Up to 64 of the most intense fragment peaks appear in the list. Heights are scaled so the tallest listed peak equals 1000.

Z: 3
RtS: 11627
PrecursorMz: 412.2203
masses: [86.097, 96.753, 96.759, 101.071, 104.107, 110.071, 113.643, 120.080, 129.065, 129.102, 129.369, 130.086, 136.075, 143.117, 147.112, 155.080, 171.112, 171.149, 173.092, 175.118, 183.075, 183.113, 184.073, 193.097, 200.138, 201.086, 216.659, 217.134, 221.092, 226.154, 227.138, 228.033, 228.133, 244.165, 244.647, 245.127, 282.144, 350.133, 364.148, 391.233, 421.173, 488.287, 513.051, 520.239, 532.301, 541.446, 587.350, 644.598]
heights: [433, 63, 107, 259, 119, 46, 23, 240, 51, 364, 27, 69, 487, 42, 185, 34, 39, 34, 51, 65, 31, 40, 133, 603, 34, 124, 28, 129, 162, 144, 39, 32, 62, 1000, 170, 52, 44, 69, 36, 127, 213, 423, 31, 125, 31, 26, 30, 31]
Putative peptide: GYEAVQVPFPK
Est. probability: 0.99
Elemental formula: C59H87N13O16
Explained intensity: 79%
Bonds covered: 9 of 10
Protein match: ATP synthase subunit d, mitochondrial (TRIADDRAFT_36784, B3SCZ7)
Position in protein: 71-81
Observed mass: 1233.639 Da
Order not shown by the fragments: G1-Y2
Explained peaks: Q immonium (101.071), F immonium (120.080), y1-H2O (129.102), y1-NH3 (130.086), Y immonium (136.075), internal AV-CO (143.117), y1 (147.112), internal AV (171.112), internal EA-CO (173.092), internal EA-H2O (183.075), a2 (193.097), internal VQ-CO (200.138), internal EA (201.086), internal PF-CO (217.134), b2 (221.092), y2-H2O (226.154), y2-NH3 (227.138), internal VQ (228.133), y2 (244.165), y4^2 (244.647), internal PF (245.127), b3 (350.133), internal YEA (364.148), y3 (391.233), b4 (421.173), y4 (488.287), b5 (520.239), y5 (587.350)

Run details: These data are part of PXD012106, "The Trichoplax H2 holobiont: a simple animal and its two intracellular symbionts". Organism: Trichoplax sp. H2. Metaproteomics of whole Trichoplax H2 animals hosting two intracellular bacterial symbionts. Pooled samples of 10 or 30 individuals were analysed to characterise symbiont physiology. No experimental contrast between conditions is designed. Recorded for this sample: material: whole animals. Proteins were proteolysed with trypsin. Fragment spectra were generated by HCD and measured on Q Exactive.